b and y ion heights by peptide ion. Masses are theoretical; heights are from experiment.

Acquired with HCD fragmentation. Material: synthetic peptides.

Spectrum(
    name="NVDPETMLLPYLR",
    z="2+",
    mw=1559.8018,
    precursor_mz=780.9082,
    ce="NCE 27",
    mass=[175.119, 214.119, 288.203, 329.146, 548.319, 616.839, 656.289, 661.403, 674.352, 774.487, 787.329, 900.413, 905.528, 1006.575, 1013.497, 1135.618, 1232.671, 1347.698],
    i=[5, 58, 3, 32, 65, 50, 5, 34, 9, 28, 7, 7, 21, 30, 7, 6, 100, 53],
    ann=["y1", "b2", "y2", "b3", "y4", "y10(2+)", "b6", "y5", "y11(2+)", "y6", "b7", "b8", "y7", "y8", "b9", "y9", "y10", "y11"]
)

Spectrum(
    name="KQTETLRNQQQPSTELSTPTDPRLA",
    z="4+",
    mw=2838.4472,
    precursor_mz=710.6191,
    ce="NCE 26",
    mass=[385.214, 435.738, 452.572, 456.293, 550.296, 571.320, 590.631, 614.326, 628.325, 657.336, 672.367, 678.355, 726.881, 769.420, 820.921, 870.468, 885.442, 941.984, 957.500, 985.500, 1036.024],
    i=[67, 16, 3, 87, 2, 6, 4, 7, 3, 10, 9, 53, 4, 100, 17, 11, 88, 32, 16, 15, 16],
    ann=["y7(2+)", "y8(2+)", "b11(3+)", "y4", "b9(2+)", "y5", "b15(3+)", "b10(2+)", "b16(3+)", "b17(3+)", "y6", "b11(2+)", "b12(2+)", "y7", "b14(2+)", "y8", "b15(2+)", "b16(2+)", "y9", "b17(2+)", "b18(2+)"]
)

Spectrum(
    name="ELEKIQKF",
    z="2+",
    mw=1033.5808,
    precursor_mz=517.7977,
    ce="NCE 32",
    mass=[166.086, 243.134, 294.181, 332.213, 372.177, 396.734, 422.240, 435.258, 453.276, 500.271, 535.324, 613.356, 663.419, 741.414, 792.461, 869.509],
    i=[78, 45, 100, 10, 13, 14, 26, 55, 33, 77, 41, 26, 42, 30, 96, 19],
    ann=["y1", "b2", "y2", "y5(2+)", "b3", "y6(2+)", "y3", "b7(2+)", "y7(2+)", "b4", "y4", "b5", "y5", "b6", "y6", "b7"]
)